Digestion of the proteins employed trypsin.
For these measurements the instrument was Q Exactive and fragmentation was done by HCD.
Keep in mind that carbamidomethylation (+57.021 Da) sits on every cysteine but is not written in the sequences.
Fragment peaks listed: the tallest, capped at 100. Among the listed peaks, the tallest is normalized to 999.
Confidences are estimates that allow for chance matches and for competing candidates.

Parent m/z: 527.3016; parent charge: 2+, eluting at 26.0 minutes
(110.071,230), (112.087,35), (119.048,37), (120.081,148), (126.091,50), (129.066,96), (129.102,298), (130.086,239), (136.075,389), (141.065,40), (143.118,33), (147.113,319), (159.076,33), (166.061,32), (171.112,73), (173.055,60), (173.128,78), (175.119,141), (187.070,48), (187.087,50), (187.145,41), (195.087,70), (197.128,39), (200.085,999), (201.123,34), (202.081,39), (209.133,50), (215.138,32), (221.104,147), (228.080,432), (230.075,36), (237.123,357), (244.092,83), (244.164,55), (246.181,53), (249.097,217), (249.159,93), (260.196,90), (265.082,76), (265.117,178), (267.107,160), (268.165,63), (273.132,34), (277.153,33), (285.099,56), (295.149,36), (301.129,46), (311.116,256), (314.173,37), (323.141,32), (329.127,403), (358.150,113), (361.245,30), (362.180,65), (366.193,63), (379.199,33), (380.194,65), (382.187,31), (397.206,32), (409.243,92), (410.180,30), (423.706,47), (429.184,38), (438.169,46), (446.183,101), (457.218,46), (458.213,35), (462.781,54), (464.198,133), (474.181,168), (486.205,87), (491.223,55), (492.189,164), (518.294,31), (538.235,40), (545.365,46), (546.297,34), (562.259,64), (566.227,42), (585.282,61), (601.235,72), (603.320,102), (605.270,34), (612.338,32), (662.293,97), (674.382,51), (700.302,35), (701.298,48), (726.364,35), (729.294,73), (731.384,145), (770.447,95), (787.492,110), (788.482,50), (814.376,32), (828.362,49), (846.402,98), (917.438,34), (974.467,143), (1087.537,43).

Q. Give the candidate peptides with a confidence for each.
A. EHLEALTLK (99%)

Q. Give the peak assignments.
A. 147.113 y1, 260.196 y2, 361.245 y3, 545.365 y5, 787.492 y7, 462.781 y8²⁺, 267.107 b2, 380.194 b3, 129.102 y1-H2O, 130.086 y1-NH3, 249.097 b2-H2O, 362.180 b3-H2O, 491.223 b4-H2O, 562.259 b5-H2O, 518.294 parent-H2O²⁺, 110.071 imm. H

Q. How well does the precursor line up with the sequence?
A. By calculation the m/z is 527.3006, which means an error of +1.9 ppm.